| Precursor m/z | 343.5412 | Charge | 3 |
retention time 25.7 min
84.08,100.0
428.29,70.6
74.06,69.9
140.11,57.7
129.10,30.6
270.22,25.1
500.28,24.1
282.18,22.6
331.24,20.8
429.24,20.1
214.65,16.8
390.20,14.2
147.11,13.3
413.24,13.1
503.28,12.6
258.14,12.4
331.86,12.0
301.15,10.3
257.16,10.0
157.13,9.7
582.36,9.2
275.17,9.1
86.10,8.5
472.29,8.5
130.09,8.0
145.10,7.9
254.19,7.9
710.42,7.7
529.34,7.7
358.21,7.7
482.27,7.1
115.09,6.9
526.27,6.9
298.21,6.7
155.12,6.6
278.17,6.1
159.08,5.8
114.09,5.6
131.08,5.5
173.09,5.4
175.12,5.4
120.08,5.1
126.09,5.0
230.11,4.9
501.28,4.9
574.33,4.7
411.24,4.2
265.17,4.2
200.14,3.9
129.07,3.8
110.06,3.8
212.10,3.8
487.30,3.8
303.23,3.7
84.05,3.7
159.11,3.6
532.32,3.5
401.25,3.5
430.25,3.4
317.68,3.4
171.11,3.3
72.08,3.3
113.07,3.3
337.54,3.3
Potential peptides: {"KATGAATPK[Propionyl]K": "90%"}
Modifications: propionylation on K9
Chemical formula: C45H81N13O14
Calculated mass: 1027.6026 Da
Mass error: -0.8 ppm
Source protein: Histone H1.4 (H1-4, P10412)
Observed mass: 1027.602 Da
Residues the ladder does not order: K1-A2, T3-G4
Assignments: 147.11: y1 | 74.06: y1^2 | 331.24: y2 | 428.29: y3 | 214.65: y3^2 | 529.34: y4 | 265.17: y4^2 | 200.14: b2 | 358.21: b4 | 500.28: b6 | 129.10: y1-H2O | 130.09: y1-NH3 | 582.36: y5-H2O | 710.42: y7-H2O | 411.24: b5-H2O | 482.27: b6-H2O | 472.29: a6 | 337.54: precursor-H2O^3 | 212.10: internal-ATG-H2O | 230.11: internal-ATG | 301.15: internal-ATGA | 84.08: Imm-K-NH3

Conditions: Organism(s): Homo sapiens. Recorded for this sample: strain: U2OS; material: cells (histone gel bands from total extract). The peptides come from proteins digested with trypsin. MS/MS on Q Exactive HF, fragmentation by HCD.